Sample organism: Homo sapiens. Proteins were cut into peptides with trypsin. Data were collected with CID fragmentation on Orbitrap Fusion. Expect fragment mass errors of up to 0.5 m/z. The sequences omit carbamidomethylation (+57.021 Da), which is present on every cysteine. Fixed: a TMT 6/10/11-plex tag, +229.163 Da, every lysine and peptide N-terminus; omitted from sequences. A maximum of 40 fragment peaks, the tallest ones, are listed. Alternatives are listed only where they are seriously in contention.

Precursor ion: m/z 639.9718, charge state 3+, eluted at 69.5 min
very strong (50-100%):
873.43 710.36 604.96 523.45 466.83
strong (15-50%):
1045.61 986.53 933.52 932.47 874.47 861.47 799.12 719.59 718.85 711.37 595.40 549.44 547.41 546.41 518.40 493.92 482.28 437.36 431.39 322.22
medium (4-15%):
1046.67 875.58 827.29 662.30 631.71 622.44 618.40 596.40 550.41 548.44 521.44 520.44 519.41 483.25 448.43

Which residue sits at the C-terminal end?
Arginine, written R.

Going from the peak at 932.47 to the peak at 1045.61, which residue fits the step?
Delta = 113.14; match: leucine or isoleucine (L/I) (residue mass 113.08).

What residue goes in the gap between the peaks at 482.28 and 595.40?
The spacing comes out at 113.12. That corresponds to leucine or isoleucine (L/I), residue mass 113.08.

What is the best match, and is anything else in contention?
{"CIDNEALYDICFR": "99%"}

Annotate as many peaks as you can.
322.22 = y(2), 431.39 = b(5)²⁺, 437.36 = y(6)²⁺, 466.83 = b(6)²⁺, 482.28 = y(3), 483.25 = y(3) M+1, 493.92 = y(7)²⁺, 520.44 = y(8)-H2O²⁺, 523.45 = b(7)²⁺, 595.40 = y(4), 596.40 = y(4) M+1, 604.96 = b(8)²⁺, 618.40 = b(3), 662.30 = b(9)²⁺, 710.36 = y(5), 711.37 = y(5) M+1, 718.85 = b(10)²⁺, 799.12 = b(11)²⁺, 861.47 = b(5), 873.43 = y(6), 874.47 = y(6) M+1, 932.47 = b(6), 933.52 = b(6) M+1, 986.53 = y(7), 1045.61 = b(7), 1046.67 = b(7) M+1

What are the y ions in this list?
y2, y3, y4, y5, y6 and y7.

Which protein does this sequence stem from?
Tubulin beta-3 chain (TUBB3, Q13509), residues 201 to 213; it is shared, with other genes numbering 6.

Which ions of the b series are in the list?
b3, b5, b6, b7, b8, b9, b10 and b11.

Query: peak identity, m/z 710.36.
m/z 710.36 = y(5); the last 5 residues (DICFR), charge 1+.